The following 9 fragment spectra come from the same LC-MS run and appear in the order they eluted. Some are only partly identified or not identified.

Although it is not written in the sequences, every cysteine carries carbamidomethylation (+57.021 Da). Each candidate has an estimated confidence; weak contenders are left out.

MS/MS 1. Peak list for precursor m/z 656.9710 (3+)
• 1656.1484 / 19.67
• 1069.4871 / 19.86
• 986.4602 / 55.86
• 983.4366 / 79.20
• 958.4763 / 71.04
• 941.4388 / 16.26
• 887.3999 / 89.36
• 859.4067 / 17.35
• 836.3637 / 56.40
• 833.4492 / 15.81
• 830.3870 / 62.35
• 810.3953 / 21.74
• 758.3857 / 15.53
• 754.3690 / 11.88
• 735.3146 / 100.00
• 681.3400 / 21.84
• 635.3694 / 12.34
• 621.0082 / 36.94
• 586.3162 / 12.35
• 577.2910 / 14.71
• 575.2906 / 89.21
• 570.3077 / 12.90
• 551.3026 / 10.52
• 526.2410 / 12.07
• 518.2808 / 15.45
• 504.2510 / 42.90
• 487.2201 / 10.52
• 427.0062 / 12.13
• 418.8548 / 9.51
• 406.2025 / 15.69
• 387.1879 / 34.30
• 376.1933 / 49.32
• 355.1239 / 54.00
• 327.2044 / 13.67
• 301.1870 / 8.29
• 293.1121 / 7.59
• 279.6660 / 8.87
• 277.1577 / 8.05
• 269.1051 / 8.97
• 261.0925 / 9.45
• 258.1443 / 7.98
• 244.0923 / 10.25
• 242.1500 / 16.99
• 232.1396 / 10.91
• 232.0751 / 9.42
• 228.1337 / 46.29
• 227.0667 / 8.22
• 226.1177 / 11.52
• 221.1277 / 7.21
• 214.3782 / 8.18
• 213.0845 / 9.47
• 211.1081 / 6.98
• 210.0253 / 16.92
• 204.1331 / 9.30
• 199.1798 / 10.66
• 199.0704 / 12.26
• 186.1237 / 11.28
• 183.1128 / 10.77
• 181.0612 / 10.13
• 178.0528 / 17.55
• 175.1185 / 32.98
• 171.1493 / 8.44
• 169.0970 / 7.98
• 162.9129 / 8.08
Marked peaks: none made
Putative peptide: not identified
Neutral mass: 1967.891 Da

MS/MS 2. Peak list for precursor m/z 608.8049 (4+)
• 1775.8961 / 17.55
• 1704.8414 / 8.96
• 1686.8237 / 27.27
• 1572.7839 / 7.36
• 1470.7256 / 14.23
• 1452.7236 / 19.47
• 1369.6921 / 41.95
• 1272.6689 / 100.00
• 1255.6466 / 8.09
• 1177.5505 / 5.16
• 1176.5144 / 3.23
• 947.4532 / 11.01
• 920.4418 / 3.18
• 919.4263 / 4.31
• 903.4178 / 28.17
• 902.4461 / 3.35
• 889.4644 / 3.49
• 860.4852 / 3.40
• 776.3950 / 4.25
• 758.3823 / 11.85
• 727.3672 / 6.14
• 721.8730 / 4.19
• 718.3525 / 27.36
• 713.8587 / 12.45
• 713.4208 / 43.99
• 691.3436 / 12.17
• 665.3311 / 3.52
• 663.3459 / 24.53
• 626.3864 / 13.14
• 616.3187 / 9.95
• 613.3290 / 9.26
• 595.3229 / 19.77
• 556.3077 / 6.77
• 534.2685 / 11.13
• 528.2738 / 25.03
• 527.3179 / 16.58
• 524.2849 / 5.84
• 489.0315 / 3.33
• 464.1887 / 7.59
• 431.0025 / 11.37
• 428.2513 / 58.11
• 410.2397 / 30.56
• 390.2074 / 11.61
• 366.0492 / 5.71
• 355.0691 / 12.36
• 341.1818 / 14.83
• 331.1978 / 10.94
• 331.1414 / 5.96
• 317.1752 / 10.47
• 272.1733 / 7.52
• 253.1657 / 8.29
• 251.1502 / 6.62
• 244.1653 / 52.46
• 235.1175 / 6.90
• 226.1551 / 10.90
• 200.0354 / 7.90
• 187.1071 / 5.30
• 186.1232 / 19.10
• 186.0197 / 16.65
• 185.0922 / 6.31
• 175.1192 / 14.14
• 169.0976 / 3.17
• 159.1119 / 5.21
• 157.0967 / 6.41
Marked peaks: none made
Putative peptide: no peptide assigned
Neutral mass: 2431.190 Da

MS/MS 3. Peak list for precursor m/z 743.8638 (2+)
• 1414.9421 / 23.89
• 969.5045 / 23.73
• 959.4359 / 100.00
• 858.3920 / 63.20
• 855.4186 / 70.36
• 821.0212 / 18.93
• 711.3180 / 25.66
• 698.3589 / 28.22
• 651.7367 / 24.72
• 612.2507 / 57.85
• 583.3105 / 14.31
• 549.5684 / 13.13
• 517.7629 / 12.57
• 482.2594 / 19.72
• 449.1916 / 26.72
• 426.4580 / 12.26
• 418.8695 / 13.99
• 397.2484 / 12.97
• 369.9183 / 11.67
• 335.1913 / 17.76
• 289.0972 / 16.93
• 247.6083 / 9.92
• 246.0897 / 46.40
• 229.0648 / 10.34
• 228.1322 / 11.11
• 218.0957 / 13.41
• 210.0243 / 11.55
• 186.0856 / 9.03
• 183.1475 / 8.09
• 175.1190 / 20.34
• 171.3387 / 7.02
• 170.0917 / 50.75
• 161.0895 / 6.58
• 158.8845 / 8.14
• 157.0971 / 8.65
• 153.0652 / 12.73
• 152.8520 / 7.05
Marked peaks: {"y3 +STK": 335.1913, "y4 +F": 482.2594, "y5 +T": 583.3105, "y8 +GQS": 855.4186, "b2 +NM": 246.0897, "b2-NH3": 229.0648, "a2": 218.0957}
Putative peptide: NMSSVLGQSTFSTK (0.90)
Share of listed intensity explained: 23%; Neutral mass: 1485.713 Da
Likely co-fragmented peptide: AGLCQTFVYGGCR, 2+, precursor 744.84. Ions: y1 175.1190, y4 449.1916, y5 612.2507, y6 711.3180, y7 858.3920, y8 959.4359

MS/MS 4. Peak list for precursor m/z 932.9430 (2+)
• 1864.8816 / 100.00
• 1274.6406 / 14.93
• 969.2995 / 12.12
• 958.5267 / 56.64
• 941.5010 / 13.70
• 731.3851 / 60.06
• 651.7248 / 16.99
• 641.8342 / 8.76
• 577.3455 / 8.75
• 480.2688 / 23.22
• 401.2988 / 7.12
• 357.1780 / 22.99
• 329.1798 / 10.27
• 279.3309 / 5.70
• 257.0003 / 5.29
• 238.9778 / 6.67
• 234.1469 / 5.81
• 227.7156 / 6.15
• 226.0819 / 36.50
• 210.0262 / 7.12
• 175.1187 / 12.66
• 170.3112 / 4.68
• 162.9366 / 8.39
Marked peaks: {"y1 +R": 175.1187, "y6": 731.3851, "y8 +AR": 958.5267, "b3 +(ac)-SNL": 357.1780, "y8-NH3": 941.5010, "y11-NH3": 1274.6406, "b2-H2O": 226.0819, "a3": 329.1798, "parent": 1864.8816}
Putative peptide: (ac)-SNLCGFADARPLMSQR (0.90)
Share of listed intensity explained: 72%; Neutral mass: 1863.871 Da

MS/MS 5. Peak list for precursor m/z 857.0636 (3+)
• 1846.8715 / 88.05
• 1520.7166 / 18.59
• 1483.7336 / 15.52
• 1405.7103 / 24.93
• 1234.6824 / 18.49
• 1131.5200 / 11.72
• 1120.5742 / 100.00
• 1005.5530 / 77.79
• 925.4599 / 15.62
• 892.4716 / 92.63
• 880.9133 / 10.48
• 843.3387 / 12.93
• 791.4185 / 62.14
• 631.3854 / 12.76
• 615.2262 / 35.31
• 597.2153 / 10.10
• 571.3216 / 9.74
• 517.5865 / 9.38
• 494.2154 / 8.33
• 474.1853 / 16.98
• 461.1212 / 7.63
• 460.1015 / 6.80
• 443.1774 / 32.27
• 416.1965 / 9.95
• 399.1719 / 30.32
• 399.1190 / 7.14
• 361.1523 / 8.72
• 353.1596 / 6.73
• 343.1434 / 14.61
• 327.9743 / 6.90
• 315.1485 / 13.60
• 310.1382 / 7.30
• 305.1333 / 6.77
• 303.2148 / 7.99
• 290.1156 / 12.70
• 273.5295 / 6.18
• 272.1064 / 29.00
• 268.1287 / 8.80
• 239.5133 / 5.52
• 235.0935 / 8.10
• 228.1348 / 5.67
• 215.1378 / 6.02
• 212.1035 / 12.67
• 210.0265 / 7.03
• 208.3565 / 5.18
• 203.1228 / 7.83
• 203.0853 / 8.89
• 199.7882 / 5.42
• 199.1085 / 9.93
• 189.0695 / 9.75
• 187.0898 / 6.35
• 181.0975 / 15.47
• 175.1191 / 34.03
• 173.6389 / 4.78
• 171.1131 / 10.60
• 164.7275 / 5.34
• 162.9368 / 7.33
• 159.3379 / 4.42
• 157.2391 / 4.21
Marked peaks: none made
Putative peptide: none found
Neutral mass: 2568.169 Da

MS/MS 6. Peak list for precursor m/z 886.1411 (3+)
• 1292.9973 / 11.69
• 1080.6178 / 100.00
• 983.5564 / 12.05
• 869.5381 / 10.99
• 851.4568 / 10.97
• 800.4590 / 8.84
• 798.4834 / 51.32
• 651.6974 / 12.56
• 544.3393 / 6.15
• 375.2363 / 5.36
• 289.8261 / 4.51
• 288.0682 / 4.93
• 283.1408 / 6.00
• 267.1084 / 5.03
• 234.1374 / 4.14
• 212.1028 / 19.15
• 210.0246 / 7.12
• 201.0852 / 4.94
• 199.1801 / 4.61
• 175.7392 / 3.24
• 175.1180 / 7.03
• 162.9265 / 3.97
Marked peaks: {"y1 +R": 175.1180, "y3 +VT": 375.2363, "y7": 798.4834, "y9 +NA": 983.5564, "y10 +P": 1080.6178, "int. EA": 201.0852, "int. PN": 212.1028, "int. PNA": 283.1408}
Putative peptide: YKEALLGGCTVVAVDPNAPNVLVTR (0.60); anything else (0.40)
Neutral mass: 2655.401 Da

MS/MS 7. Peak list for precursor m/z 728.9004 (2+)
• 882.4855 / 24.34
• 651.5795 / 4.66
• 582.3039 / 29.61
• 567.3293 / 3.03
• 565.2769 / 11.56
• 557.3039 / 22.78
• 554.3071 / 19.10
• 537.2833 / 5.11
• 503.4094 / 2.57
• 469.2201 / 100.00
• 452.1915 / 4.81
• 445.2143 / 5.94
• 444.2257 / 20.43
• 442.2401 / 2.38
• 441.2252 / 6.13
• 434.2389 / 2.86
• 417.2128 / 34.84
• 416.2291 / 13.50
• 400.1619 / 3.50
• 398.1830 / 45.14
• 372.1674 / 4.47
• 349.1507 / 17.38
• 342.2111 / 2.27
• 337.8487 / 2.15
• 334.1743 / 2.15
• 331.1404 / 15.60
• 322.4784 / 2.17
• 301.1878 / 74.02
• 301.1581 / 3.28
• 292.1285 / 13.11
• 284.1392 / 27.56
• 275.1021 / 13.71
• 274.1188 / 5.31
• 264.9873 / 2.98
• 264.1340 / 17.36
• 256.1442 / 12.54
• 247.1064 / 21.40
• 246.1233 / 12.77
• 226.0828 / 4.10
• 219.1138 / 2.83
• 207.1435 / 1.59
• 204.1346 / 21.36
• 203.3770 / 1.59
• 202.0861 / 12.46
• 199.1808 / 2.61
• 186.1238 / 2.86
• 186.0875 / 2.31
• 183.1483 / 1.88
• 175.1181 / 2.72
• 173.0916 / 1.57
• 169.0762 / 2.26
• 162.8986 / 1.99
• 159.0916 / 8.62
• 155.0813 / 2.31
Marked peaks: {"y2 +GK": 204.1346, "y3 +P": 301.1878, "y8": 882.4855, "b2 +QY": 292.1285, "b3 +G": 349.1507, "y2-H2O": 186.1238, "b2-H2O": 274.1188, "b2-NH3": 275.1021, "b3-H2O": 331.1404, "b4-H2O": 444.2257, "b5-H2O": 557.3039, "a2": 264.1340, "int. YGI": 334.1743, "int. WNA": 372.1674, "int. PWN": 398.1830, "int. PWNA": 469.2201, "int. PWNAI": 582.3039, "W immonium": 159.0916}
Putative peptide: QYGIIPWNAIPGK (0.70); anything else (0.30)
Neutral mass: 1455.786 Da

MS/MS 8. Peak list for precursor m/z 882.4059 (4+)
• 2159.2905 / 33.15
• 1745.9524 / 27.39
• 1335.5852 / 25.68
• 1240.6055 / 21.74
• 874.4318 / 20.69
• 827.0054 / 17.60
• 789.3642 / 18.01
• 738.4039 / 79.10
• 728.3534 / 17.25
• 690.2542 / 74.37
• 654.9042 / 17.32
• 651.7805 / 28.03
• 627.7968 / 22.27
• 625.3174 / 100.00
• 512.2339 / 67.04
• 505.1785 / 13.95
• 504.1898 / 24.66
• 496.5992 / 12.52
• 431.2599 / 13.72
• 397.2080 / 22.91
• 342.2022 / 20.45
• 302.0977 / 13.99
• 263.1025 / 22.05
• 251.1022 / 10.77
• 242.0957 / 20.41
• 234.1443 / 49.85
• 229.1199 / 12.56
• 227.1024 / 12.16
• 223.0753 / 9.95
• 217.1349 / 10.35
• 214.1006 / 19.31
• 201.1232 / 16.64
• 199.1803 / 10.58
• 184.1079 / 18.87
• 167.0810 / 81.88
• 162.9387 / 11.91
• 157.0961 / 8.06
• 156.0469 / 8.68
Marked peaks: {"y2 +SK": 234.1443, "y3 +Y": 397.2080, "y4 +D": 512.2339, "y5 +L": 625.3174, "y6 +L": 738.4039, "b2-H2O": 242.0957, "b4-H2O": 504.1898, "b4-NH3": 505.1785, "b6-H2O": 690.2542, "int. SL": 201.1232, "int. DI": 229.1199, "int. YS": 251.1022, "int. FD": 263.1025, "int. DAD": 302.0977, "int. DIL": 342.2022}
Putative peptide: QMFDADPDRFNKFSLQMTTDDGDILLDYSK (0.60); anything else (0.40)
Neutral mass: 3525.594 Da

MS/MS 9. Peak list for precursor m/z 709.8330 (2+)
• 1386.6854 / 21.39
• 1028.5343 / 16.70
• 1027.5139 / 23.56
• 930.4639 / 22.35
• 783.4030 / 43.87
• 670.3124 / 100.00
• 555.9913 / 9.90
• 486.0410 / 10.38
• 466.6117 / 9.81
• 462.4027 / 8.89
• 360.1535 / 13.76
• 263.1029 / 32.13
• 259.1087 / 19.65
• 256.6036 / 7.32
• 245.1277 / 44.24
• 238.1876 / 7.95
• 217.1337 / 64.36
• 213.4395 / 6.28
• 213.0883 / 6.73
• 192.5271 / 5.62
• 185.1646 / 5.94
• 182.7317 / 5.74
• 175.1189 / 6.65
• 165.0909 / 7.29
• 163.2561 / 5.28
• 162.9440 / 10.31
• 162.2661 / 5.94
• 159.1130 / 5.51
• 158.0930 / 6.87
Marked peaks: {"y1 +R": 175.1189, "y6": 670.3124, "y7 +I": 783.4030, "y8 +F": 930.4639, "y9 +P": 1027.5139, "y1-NH3": 158.0930, "y2-NH3": 245.1277, "b2-H2O": 259.1087, "int. DP": 213.0883, "int. FD": 263.1029, "int. FDP": 360.1535}
Putative peptide: (ac)-SFDPFISSSFSR (0.90)
Share of listed intensity explained: 60%; Neutral mass: 1417.651 Da

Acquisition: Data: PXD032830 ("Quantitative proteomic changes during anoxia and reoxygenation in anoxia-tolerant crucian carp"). Sample details: organism: Carassius carassius. The enzyme used for digestion was trypsin. Which instrument? Q Exactive.